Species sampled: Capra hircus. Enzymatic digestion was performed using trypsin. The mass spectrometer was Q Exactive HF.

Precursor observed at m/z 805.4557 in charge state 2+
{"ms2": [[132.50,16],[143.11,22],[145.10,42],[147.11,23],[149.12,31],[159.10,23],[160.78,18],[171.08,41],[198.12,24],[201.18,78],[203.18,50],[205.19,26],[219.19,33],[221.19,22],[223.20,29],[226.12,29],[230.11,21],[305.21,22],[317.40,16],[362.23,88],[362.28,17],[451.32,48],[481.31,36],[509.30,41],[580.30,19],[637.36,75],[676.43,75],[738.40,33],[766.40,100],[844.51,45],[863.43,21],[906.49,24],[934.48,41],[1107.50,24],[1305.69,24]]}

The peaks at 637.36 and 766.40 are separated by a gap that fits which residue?
The difference is 129.04, which corresponds to glutamate (E), residue mass 129.04.

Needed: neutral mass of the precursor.
It comes to 1608.897 Da, via (m/z − 1.00728) × 2.

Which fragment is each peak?
451.32 y1 +K[iTRAQ8plex]; 676.43 y3 +PQ; 844.51 y5 +PA; 362.23 b1 +[iTRAQ8plex]-G; 509.30 b2 +F; 637.36 b3 +Q; 766.40 b4 +E; 934.48 b6 +PA; 481.31 a2; 906.49 a6; 305.21 cleaved tag

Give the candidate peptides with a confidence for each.
[iTRAQ8plex]-GFQEPAPQK[iTRAQ8plex] [confident, 99%]

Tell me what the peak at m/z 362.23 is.
m/z 362.23 is labelled b1, which refers to the first residue (G), charge 1+.

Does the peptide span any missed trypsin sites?
None were missed.

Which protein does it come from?
Microtubule associated protein 1A (MAP1A, A0A452EVM6), residues 2056 to 2064; the same sequence is also encoded elsewhere (other genes: 1).